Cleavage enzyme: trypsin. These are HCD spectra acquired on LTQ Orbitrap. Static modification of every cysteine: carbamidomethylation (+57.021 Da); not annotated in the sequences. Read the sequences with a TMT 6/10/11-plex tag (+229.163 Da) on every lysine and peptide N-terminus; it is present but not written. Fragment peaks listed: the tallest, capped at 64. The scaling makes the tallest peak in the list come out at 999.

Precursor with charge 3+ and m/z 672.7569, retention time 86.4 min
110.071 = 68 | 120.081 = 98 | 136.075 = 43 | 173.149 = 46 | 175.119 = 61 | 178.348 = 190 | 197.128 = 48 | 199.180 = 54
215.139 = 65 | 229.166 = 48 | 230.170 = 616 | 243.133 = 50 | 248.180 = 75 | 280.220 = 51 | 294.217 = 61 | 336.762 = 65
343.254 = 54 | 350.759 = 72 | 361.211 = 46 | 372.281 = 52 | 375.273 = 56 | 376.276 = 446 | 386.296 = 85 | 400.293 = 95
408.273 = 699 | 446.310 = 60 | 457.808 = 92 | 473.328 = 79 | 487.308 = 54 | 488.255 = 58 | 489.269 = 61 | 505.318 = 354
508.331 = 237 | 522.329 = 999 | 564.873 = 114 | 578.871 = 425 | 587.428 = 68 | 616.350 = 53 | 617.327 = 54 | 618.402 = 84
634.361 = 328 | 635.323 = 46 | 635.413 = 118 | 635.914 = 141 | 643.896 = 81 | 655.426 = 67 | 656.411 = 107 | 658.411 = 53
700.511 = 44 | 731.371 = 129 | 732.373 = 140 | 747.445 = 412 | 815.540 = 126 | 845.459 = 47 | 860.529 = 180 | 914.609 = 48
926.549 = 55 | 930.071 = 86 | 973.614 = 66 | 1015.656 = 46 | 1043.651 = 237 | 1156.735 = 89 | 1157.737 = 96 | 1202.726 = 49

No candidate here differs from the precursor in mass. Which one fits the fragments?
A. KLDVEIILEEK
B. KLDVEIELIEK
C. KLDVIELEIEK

Option A.

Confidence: secure
Ion assignments: 376.276 y1, 505.318 y2, 634.361 y3, 747.445 y4, 860.529 y5, 973.614 y6, 487.308 y6 2+, 587.428 b1, 294.217 b1 2+, 700.511 b2, 350.759 b2 2+, 815.540 b3, 408.273 b3 2+, 914.609 b4, 457.808 b4 2+, 1043.651 b5, 522.329 b5 2+, 1156.735 b6, 578.871 b6 2+, 635.413 b7 2+, 616.350 y3-H2O, 1015.656 a5, 215.139 internal-EI-CO, 243.133 internal-EI, 230.170 cleaved tag, 635.914 b7 2+ isotope, 1157.737 b6 isotope